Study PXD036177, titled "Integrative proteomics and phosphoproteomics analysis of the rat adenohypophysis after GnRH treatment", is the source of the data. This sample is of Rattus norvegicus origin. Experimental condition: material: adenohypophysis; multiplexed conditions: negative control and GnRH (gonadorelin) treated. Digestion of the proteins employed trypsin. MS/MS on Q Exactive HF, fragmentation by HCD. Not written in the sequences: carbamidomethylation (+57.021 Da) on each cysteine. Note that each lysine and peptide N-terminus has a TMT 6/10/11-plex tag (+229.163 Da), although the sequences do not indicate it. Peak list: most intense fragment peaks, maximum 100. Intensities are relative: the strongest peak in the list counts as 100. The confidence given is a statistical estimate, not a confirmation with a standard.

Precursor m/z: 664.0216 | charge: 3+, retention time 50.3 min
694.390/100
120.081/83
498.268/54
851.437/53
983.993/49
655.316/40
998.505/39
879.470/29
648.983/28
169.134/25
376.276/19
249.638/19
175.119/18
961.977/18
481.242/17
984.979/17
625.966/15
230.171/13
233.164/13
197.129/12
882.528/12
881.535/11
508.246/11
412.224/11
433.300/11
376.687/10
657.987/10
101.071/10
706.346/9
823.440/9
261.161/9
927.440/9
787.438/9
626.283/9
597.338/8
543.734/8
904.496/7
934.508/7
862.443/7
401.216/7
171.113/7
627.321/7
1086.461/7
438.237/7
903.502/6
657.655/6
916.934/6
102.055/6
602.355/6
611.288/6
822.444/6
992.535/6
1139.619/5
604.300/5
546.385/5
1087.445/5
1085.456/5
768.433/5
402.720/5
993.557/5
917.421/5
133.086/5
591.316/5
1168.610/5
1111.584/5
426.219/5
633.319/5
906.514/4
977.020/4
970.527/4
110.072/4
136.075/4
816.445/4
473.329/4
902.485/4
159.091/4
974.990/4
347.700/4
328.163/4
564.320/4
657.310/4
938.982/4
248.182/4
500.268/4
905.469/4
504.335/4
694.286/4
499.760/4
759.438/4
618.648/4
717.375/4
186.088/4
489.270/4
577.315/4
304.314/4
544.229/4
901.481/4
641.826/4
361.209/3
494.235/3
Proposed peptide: MM(+15.99)FPVFLGQPVPPER 0.80; alternatively M(+15.99)MFPVFLGQPVPPER 0.20
Protein: glutathione transferase (Gstt3, A0A8I6GKZ0)
Species: Rattus norvegicus
Neutral mass: 1989.043 Da
Peak identities, taking the likeliest candidate: y1+ = 175.119 | y3+ = 401.216 | y4+ = 498.268 | y4++ = 249.638 | y5+ = 597.338 | y6+ = 694.390 | y6++ = 347.700 | y7+ = 822.444 | y8+ = 879.470 | y10+ = 1139.619 | b1+ = 361.209 | b2+ = 508.246 | b3+ = 655.316 | b5+ = 851.437 | b6+ = 998.505 | b7+ = 1111.584 | b8+ = 1168.610 | y4-NH3+ = 481.242 | y7-H2O++ = 402.720 | y8-NH3+ = 862.443 | b3-CH4SO+ = 591.316 | b5-CH4SO+ = 787.438 | b6-CH4SO+ = 934.508 | a3+ = 627.321 | a5+ = 823.440 | int PV-CO = 169.134 | int LG = 171.113 | int GQ = 186.088 | int PV = 197.129 | int FL-CO = 233.164 | int FL = 261.161 | imm. Q = 101.071 | imm. E = 102.055 | imm. F = 120.081 | cleaved tag = 230.171